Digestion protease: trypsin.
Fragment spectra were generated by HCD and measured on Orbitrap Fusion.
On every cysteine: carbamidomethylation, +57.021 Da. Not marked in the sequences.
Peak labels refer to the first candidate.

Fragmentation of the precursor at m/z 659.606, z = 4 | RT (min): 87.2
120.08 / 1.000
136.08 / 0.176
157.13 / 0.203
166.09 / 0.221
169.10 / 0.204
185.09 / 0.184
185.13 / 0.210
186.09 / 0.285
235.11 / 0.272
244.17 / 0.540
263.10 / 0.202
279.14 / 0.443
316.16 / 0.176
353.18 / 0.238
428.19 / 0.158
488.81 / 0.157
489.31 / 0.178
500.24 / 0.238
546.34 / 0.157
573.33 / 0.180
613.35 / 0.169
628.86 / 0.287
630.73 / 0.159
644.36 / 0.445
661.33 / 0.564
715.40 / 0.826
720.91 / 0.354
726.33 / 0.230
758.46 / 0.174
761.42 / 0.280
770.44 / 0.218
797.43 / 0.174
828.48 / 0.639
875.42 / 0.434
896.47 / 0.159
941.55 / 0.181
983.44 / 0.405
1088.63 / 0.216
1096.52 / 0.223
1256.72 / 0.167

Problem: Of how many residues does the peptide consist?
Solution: It contains 25 residues.

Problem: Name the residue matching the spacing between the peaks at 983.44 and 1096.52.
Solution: Difference 113.08, in line with leucine or isoleucine (L/I) (residue mass 113.08).

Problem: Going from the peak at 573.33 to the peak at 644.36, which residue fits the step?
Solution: That is a gap of 71.03, so it matches alanine (A) (residue mass 71.04).

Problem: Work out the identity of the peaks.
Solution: Imm-F (120.08); y7 (715.40); y8 (828.48); y2 (244.17); y6 (644.36); b9 (983.44); y14++ (720.91); y12++ (628.86); b2 (186.09); internal PSPA (353.18); b10 (1096.52); y15++ (770.44); y10 (1088.63); internal LA (185.13); internal PA (169.10); internal LA-CO (157.13); internal PS (185.09); y9 (941.55); y5 (573.33); internal PAF (316.16); y12 (1256.72)

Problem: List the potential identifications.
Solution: NANPSELEQIVPSPAFILAAESLPK (confidence 0.99)

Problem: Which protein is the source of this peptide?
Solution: Collagen alpha-3(VI) chain (Col6a3, A0A8I6AHL9), residues 977 to 1001 (not unique: other genes encoding it, 1).

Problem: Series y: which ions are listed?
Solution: y2, y5, y6, y7, y8, y9, y10, y12, y14 and y15.